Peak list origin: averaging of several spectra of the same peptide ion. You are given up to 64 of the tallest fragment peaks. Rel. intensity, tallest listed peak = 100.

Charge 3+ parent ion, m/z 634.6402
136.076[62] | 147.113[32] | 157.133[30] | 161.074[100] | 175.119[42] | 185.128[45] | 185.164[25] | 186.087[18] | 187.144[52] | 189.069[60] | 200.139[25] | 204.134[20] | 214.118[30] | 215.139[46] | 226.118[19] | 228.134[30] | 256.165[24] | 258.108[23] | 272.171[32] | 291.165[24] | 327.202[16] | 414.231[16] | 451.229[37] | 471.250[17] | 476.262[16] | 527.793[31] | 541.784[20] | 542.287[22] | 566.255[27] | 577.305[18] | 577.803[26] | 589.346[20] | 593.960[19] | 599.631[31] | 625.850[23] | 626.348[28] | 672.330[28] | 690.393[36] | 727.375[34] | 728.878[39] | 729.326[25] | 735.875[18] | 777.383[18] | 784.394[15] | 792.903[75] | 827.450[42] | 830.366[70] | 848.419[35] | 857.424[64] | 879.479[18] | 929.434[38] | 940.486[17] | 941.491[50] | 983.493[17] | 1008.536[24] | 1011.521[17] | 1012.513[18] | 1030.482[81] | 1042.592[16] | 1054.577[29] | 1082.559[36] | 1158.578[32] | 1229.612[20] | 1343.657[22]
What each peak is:
175.119 → y1+
451.229 → y3+
226.118 → y3++
566.255 → y4+
830.366 → y6+
929.434 → y7+
1030.482 → y8+
1158.578 → y9+
1229.612 → y10+
1343.657 → y11+
672.330 → y11++
728.878 → y12++
792.903 → y14++
857.424 → y15++
189.069 → b2+
784.394 → y14-NH3++
848.419 → y15-H2O++
161.074 → a2+
157.133 → internal AI-CO
185.128 → internal AI
186.087 → internal NA
200.139 → internal AK
228.134 → internal IN
258.108 → internal EGA
136.076 → Imm-Y
Matches:
  GMEGAINAKTVTYDFER (prob. 0.99)
Modified residues: none; Monoisotopic mass: 1900.8989 Da; Explained intensity: 51%; Cleavages seen: 12 of 16; Source protein: Isocitrate dehydrogenase [NADP] (icd, P08200); Position in protein: 379-395; Organism: Escherichia coli

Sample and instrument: The material is from Escherichia coli. Dissociation method: HCD.